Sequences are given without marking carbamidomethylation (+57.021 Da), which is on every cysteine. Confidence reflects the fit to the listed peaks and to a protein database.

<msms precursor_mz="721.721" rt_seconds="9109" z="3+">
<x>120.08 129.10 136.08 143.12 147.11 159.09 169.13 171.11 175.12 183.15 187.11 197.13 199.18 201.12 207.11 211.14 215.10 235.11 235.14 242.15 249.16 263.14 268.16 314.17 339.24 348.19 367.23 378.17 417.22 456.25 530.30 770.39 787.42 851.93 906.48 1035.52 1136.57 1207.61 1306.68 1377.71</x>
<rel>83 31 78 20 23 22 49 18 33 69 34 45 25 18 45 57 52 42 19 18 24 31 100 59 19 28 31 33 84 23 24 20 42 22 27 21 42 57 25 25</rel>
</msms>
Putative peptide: VDVYIPVAVATEGFFVTHAK
Posterior probability: 0.99
Calculated mass: 2162.1412 Da
Intensity explained: 76%
Measured neutral mass: 2162.141 Da
Peak assignments: 268.16 PVA internal | 120.08 immonium F | 136.08 immonium Y | 183.15 IP-28 internal | 314.17 b3 | 1207.61 y11 | 211.14 IP internal | 215.10 b2 | 169.13 PV-28 internal | 197.13 PV internal | 787.42 y15^2+ | 1136.57 y10 | 187.11 a2 | 378.17 DVY internal | 129.10 y1-18 | 367.23 PVAV internal | 263.14 VY internal | 348.19 FVT internal | 906.48 y8 | 1377.71 y13 | 1306.68 y12 | 456.25 y4 | 147.11 y1 | 1035.52 y9 | 143.12 VA-28 internal | 235.14 VY-28 internal | 201.12 y2-17 | 242.15 AVA internal | 171.11 VA internal

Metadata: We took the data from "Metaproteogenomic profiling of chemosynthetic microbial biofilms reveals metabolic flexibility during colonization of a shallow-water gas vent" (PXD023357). Sample details: organism: microbial mat metagenome (Epsilon- and Gammaproteobacteria); material: filamentous microbial biofilm; setting: shallow-water marine gas vent, about 3 m depth; extract: total protein, Laemmli buffer and urea, in-gel trypsin digest; method: label-free nanoLC-MS/MS, C18, Q Exactive HF, data-dependent acquisition. Digestion was done with trypsin.